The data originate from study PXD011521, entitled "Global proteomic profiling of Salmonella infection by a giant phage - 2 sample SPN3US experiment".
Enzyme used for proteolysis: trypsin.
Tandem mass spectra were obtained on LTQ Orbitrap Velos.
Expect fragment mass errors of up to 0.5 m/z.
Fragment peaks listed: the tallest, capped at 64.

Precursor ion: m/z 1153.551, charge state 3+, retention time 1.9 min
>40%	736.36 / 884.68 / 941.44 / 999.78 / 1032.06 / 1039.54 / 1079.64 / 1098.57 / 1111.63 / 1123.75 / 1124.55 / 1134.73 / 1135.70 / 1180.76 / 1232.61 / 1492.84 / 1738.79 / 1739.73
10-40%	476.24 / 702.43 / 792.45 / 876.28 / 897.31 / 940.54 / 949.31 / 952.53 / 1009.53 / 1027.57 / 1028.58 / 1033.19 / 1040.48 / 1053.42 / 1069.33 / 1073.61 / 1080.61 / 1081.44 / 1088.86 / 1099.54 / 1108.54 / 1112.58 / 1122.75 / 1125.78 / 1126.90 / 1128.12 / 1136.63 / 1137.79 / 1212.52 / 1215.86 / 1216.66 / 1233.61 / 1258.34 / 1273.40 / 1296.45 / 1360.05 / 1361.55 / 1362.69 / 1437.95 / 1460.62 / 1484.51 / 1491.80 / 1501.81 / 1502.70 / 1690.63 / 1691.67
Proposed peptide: GGLNLSNEELANTFTEW[Oxidation]NNGELSSYLIDITK
ID confidence: unlikely
Identified fragments: 476.24 is y4, 702.43 is y6, 949.31 is y16²⁺, 952.53 is y8, 1009.53 is b10-H2O, 1027.57 is b10, 1028.58 is b10 M+1, 1039.54 is y9, 1040.48 is y9 M+1, 1073.61 is y18²⁺, 1098.57 is b11, 1099.54 is b11 M+1, 1212.52 is b12, 1273.40 is y22²⁺, 1296.45 is b13-NH3, 1460.62 is b14